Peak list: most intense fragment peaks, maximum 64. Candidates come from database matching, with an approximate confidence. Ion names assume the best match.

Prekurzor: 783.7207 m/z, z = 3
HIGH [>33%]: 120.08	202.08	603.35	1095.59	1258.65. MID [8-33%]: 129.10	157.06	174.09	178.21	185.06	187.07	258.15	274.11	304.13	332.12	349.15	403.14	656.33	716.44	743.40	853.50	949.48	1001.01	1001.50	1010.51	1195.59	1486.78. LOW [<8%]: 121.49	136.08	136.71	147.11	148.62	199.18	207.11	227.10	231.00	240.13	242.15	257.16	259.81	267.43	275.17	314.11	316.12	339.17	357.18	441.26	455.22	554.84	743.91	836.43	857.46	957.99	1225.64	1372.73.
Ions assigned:
* 147.11 = y1
* 275.17 = y2
* 603.35 = y5
* 716.44 = y6
* 853.50 = y7
* 1095.59 = y9
* 1258.65 = y10
* 743.40 = y12(2+)
* 1001.01 = y17(2+)
* 202.08 = b2
* 349.15 = b3
* 129.10 = y1-H2O
* 257.16 = y2-H2O
* 258.15 = y2-NH3
* 185.06 = b2-NH3
* 332.12 = b3-NH3
* 174.09 = a2
* 187.07 = internal-GE
* 242.15 = internal-QL
* 316.12 = internal-GEE
* 339.17 = internal-ELN-H2O
* 357.18 = internal-ELN
* 403.14 = internal-SGEE
* 120.08 = imm F
* 136.08 = imm Y
Match: SNFSGEELNLYNQHLSQLQK, confident, 99%
Elemental formula: C102H157N29O35 | Theoretical neutral mass: 2348.1397 Da | Bond coverage: 10 of 19 | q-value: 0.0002 | Organism: Trichoplusia ni | Precursor neutral mass: 2348.140 Da

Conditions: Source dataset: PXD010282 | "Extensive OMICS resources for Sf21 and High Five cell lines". The study covers Spodoptera frugiperda and Trichoplusia ni. The sample was digested using trypsin. Processing: isotope clusters collapsed and converted to charge 1; other peaks left as measured.